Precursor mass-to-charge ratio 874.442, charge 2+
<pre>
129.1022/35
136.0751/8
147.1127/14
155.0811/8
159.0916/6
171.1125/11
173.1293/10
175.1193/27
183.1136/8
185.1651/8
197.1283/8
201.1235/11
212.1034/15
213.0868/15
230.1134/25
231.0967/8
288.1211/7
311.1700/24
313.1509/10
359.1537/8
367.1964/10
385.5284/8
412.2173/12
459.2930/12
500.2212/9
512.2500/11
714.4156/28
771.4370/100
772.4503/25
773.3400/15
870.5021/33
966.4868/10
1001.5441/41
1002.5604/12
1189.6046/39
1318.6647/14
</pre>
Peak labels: 771.4370 = y9 | 1001.5441 = y11 | 1189.6046 = y13 | 129.1022 = y1-H2O | 870.5021 = y10 | 714.4156 = y8 | 230.1134 = int(TQ) | 311.1700 = b3-H2O | 212.1034 = int(TQ-H2O) | 213.0868 = int(TE-H2O) | 147.1127 = y1 | 459.2930 = y5 | 412.2173 = b4-H2O | 201.1235 = b2 | 313.1509 = int(GPSA) | 173.1293 = a2 | 359.1537 = int(QTE) | 231.0967 = int(TE) | 155.0811 = int(GP) | 183.1136 = b2-H2O | 288.1211 = int(TEG)
Likeliest peptide: VTQTEGMMVGPSAGAAIK
Conf.: very high, 99%
PTMs: none
Elemental formula: C73H126N20O25S2
Calculated mass: 1746.8644 Da
Share of listed intensity explained: 72%
Bond coverage: 8 of 17
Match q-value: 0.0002
Taxon: Phaeocystis antarctica
Order not shown by the fragments: V1-T2, Q3-E5, G6-M7, P11-A13, G14-I17

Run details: Sample species: Phaeocystis antarctica. Proteins were cut into peptides with trypsin. The peptides were measured on Q Exactive.